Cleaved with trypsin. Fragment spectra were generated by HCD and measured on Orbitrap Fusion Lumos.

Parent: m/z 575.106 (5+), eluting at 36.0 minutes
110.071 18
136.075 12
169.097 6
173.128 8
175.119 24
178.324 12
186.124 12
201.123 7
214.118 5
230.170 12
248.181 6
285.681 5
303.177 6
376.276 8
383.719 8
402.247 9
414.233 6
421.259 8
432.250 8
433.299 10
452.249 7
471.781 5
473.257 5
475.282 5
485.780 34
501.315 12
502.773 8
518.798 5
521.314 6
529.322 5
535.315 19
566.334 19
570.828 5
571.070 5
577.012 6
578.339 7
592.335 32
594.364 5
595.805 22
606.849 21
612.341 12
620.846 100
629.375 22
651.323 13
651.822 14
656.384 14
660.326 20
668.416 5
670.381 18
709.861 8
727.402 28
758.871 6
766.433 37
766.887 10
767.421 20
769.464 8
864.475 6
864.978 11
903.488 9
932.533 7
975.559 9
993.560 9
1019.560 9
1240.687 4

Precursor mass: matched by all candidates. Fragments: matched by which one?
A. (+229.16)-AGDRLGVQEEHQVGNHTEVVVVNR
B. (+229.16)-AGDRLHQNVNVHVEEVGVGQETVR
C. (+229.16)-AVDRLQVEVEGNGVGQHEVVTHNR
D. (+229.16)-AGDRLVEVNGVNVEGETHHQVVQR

D, which is (+229.16)-AGDRLVEVNGVNVEGETHHQVVQR.

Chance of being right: 99%
Annotation:
mz,ion
175.119,y1
303.177,y2
402.247,y3
501.315,y4
629.375,y5
766.433,y6
383.719,y6++
903.488,y7
452.249,y7++
502.773,y8++
595.805,y10++
660.326,y11++
709.861,y12++
766.887,y13++
473.257,b3
421.259,b6++
485.780,b7++
535.315,b8++
592.335,b9++
1240.687,b10
620.846,b10++
670.381,b11++
727.402,b12++
651.323,y11-H2O++
186.124,int(VN-CO)
214.118,int(VN)
110.071,imm H
230.170,intact tag
651.822,y11-H2O++ iso1